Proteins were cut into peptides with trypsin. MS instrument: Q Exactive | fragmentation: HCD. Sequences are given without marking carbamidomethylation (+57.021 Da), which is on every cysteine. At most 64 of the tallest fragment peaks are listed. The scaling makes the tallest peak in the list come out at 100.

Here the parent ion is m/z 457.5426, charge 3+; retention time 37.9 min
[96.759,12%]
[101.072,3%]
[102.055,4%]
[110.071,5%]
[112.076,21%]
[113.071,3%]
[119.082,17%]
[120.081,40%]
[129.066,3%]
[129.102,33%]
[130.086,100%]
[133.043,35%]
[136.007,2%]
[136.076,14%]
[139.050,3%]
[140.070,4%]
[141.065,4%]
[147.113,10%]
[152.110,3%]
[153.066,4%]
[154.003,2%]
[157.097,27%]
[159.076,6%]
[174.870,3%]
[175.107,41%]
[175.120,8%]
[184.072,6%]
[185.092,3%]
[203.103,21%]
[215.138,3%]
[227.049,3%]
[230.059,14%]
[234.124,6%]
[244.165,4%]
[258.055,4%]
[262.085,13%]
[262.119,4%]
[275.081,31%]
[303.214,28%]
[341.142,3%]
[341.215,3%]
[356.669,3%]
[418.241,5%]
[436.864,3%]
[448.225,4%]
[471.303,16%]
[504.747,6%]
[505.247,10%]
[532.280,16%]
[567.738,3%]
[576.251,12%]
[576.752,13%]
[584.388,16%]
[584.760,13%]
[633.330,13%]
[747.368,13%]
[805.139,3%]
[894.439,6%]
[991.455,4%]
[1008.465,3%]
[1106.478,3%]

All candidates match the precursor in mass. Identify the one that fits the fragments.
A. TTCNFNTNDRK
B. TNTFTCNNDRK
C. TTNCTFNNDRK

The answer is TTCNFNTNDRK, option A. Tally of matched b and y ions: 11 for A, 5 for B and 8 for C.

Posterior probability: 0.99
Annotation:
mz,ion
120.081,immonium F
129.102,y1-H2O
130.086,y1-NH3
133.043,immonium C(cam)
147.113,y1
152.110,y2++
175.107,a2
185.092,b2-H2O
203.103,b2
234.124,NF-CO internal
262.085,TC internal
262.119,NF internal
275.081,CN internal
303.214,y2
418.241,y3
504.747,y8++
532.280,y4
576.251,y9-NH3++
576.752,y9-NH3++ isotope
584.760,y9++
633.330,y5
747.368,y6
894.439,y7
991.455,y8-NH3